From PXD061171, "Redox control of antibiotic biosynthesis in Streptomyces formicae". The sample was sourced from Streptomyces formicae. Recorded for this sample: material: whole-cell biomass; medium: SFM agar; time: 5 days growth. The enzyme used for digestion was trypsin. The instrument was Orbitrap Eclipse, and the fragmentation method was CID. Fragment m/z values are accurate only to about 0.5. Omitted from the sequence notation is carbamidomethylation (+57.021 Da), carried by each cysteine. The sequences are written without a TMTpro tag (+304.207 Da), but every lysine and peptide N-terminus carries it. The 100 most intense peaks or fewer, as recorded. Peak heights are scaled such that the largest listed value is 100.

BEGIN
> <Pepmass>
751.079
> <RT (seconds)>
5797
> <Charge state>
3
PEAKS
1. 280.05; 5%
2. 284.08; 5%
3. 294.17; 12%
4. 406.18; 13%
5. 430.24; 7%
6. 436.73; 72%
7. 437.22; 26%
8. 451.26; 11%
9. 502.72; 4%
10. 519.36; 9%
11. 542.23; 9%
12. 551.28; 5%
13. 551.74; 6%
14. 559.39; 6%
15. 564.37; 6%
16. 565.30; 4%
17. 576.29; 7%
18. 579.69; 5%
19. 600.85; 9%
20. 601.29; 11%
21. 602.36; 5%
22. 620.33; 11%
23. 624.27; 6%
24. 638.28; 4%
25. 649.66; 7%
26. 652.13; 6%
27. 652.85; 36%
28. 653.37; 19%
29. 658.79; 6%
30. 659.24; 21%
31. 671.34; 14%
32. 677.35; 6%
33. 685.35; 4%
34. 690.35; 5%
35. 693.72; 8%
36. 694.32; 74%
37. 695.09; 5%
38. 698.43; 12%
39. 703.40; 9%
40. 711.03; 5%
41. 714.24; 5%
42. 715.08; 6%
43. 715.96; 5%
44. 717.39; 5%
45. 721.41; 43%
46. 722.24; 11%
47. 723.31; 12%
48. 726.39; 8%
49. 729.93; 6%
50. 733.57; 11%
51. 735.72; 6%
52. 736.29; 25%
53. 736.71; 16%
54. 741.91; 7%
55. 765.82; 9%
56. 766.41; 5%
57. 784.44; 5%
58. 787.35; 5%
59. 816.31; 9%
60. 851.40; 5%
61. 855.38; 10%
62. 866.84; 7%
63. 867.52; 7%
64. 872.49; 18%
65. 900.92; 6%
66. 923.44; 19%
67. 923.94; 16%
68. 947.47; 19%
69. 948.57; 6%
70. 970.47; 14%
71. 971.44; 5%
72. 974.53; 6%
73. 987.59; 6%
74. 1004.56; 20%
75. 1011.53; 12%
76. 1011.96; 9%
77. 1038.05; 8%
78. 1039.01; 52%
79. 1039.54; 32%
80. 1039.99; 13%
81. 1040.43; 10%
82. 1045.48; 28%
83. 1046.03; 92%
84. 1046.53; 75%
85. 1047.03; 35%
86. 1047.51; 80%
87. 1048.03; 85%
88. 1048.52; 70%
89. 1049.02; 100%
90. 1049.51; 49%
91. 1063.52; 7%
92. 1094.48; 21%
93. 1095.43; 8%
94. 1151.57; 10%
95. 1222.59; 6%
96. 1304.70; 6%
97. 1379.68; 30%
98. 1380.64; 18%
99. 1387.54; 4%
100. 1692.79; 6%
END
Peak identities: 430.24 y3, 559.39 y4, 872.49 y7, 436.73 y7²⁺, 987.59 y8, 1304.70 y11, 652.85 y11²⁺, 765.82 y13²⁺, 816.31 y14²⁺, 866.84 y15²⁺, 923.44 y16²⁺, 406.18 b1, 519.36 b2, 620.33 b3, 721.41 b4, 947.47 b6, 1004.56 b7, 1151.57 b8, 576.29 b8²⁺, 1379.68 b10, 690.35 b10²⁺, 1692.79 b13, 1039.01 b16²⁺, 671.34 y5-NH3, 784.44 y6-NH3, 855.38 y7-NH3, 970.47 y8-NH3, 703.40 b4-H2O, 722.24 b4 M+1, 948.57 b6 M+1, 971.44 y8-NH3 M+1, 1380.64 b10 M+1
Proposed sequence: TITTPEGFLDALEEVRR
Conf.: almost certain, 99%
Modified residues: only the fixed ones
Molecular formula: C93[13C]7H164N24[15N]2O32
Calculated mass: 2250.2181 Da
Intensity explained: 30%
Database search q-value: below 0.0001
Taxon: Streptomyces formicae
Measured neutral mass: 2250.215 Da
Stretches of unproven order: P5-E6, A11-E13, V15-R16